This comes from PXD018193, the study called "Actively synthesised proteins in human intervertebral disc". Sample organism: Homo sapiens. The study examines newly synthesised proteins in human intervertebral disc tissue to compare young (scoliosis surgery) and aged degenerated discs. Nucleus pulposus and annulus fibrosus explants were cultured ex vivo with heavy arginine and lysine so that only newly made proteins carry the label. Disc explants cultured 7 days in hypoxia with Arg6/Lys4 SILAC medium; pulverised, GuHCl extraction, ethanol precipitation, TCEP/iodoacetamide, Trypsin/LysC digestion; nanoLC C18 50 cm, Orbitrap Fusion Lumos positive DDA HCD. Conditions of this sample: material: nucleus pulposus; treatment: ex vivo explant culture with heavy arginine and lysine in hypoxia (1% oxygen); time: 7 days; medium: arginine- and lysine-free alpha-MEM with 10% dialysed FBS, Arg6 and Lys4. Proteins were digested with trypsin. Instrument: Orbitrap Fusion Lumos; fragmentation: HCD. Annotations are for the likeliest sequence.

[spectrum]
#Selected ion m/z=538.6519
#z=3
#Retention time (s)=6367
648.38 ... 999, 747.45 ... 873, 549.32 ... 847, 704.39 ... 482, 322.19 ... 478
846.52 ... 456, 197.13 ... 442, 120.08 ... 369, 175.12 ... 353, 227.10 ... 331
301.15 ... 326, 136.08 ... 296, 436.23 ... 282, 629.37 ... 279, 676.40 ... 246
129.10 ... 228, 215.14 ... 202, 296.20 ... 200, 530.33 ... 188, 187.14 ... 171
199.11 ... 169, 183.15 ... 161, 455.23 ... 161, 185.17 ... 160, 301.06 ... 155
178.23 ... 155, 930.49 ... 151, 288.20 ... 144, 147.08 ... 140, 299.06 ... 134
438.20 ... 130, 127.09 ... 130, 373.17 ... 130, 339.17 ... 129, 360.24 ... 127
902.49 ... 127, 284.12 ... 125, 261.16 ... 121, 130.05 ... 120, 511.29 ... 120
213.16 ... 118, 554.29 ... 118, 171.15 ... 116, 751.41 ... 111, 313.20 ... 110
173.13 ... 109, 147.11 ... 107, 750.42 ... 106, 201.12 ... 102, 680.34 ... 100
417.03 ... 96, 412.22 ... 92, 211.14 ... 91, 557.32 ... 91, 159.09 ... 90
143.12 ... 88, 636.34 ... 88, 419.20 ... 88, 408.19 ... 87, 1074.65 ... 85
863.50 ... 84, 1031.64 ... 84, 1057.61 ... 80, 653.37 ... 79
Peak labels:
| m/z | ion |
|---|---|
| 175.12 | y1 |
| 322.19 | y2 |
| 436.23 | y3 |
| 549.32 | y4 |
| 648.38 | y5 |
| 747.45 | y6 |
| 846.52 | y7 |
| 1074.65 | y9 |
| 215.14 | b2 |
| 419.20 | y3-NH3 |
| 1057.61 | y9-NH3 |
| 197.13 | b2-H2O |
| 296.20 | b3-H2O |
| 750.42 | b7-H2O |
| 751.41 | b7-NH3 |
| 187.14 | a2 |
| 173.13 | int. TV-CO |
| 185.17 | int. VL-CO |
| 199.11 | int. PE-CO |
| 201.12 | int. TV |
| 213.16 | int. VL |
| 227.10 | int. PE |
| 284.12 | int. PEG |
| 455.23 | int. PEGK(+43.01) |
| 554.29 | int. PEGK(+43.01)V |
| 653.37 | int. PEGK(+43.01)VV |
| 120.08 | imm F |
Likeliest peptide: ITVPEGK(+43.01)VVVLNFR
Confidence: 0.90
Elemental formula: C74H124N20O20 | Monoisotopic mass: 1612.9301 Da | Precursor error: +2.3 ppm | Precursor neutral mass: 1612.934 Da | Order taken from the database: I1-T2, V3-E5, G6-K7